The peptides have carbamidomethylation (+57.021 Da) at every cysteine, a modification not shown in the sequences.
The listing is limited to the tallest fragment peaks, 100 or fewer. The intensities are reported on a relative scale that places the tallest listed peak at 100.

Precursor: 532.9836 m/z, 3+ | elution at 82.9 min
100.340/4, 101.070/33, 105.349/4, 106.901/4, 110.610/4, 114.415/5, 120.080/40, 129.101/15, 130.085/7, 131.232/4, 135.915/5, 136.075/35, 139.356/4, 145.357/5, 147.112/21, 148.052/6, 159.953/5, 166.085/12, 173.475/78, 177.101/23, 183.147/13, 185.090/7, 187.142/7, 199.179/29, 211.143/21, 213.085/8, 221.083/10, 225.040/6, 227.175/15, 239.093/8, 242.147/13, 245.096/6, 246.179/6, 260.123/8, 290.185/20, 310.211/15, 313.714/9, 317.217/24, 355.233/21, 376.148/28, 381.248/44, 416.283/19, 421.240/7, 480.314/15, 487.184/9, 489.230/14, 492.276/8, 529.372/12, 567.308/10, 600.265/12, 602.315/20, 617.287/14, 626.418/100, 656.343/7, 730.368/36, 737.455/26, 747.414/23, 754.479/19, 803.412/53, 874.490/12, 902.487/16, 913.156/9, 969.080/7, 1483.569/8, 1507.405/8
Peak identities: y1 +K (147.112); y2 +V (246.179); y3 +A (317.217); y4 +V (416.283); y5 +L (529.372); y6 +P (626.418); y6++ (313.714); y7 +Q (754.479); b2 +LL (227.175); b3 +Q (355.233); b5 +PD (567.308); b6 +Y (730.368); y1-H2O (129.101); y1-NH3 (130.085); y7-NH3 (737.455); a2 (199.179); int. PLV (310.211); int. PDY (376.148); int. PLVA (381.248); int. PLVAV (480.314); int. PDYL (489.230); int. PDYLQ (617.287); immonium Q (101.070); immonium Y (136.075)
Interpretation: LLQPDYLQPLVAVK 99%
Modifications: none; Formula: C76H125N17O20; Explained intensity: 52%; Backbone bonds with an ion: 11 of 13; Organism: Labeo rohita

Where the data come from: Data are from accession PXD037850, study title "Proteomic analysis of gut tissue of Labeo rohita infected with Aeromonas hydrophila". The sample material stems from Labeo rohita. The protein sample was treated with trypsin for digestion. The fragmentation method was HCD, and the measurements were made on Orbitrap Fusion.